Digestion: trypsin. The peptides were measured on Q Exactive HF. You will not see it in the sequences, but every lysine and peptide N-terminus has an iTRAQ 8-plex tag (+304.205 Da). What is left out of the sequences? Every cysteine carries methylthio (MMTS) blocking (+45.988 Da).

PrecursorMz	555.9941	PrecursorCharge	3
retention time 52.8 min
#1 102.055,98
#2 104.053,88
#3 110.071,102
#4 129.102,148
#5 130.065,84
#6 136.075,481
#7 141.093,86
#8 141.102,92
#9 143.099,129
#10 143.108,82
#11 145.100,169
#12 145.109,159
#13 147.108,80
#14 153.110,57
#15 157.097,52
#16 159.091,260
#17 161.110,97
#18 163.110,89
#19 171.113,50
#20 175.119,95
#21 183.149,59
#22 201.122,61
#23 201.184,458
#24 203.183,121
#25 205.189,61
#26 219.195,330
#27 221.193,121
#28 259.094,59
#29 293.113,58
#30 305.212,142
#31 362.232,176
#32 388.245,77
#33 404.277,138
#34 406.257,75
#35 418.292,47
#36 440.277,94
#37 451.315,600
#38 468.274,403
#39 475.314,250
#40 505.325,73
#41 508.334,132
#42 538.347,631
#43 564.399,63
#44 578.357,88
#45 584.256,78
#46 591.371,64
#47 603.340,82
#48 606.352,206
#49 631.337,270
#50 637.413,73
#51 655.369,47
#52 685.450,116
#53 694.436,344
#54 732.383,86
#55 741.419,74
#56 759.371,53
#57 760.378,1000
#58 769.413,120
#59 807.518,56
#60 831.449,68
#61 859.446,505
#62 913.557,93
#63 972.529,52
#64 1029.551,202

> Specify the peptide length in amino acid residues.
9 residues long.

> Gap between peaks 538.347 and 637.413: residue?
With a residue mass of 99.068, valine (V) matches the gap of 99.066.

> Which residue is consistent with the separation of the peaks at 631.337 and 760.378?
Gap: 129.041 | Match: glutamate (E) | Residue mass: 129.043

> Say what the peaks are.
760.38 [b3+], 538.35 [y2+], 451.32 [y1+], 859.45 [b4+], 136.08 [imm. Y], 468.27 [b1+], 694.44 [y4+], 631.34 [b2+], 1029.55 [b6+], 129.10 [int. GV-CO], 305.21 [intact tag], 102.06 [imm. E], 440.28 [a1+], 732.38 [a3+], 603.34 [a2+], 637.41 [y3+], 831.45 [a4+], 293.11 [int. YE], 807.52 [y5+], 157.10 [int. GV], 972.53 [b5+], 171.11 [int. LG]

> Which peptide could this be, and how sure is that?
- YYEVLGVSK [0.99]

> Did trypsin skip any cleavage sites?
No missed sites.

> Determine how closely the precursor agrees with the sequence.
The m/z calculates to 555.9939, so the error is +0.4 ppm.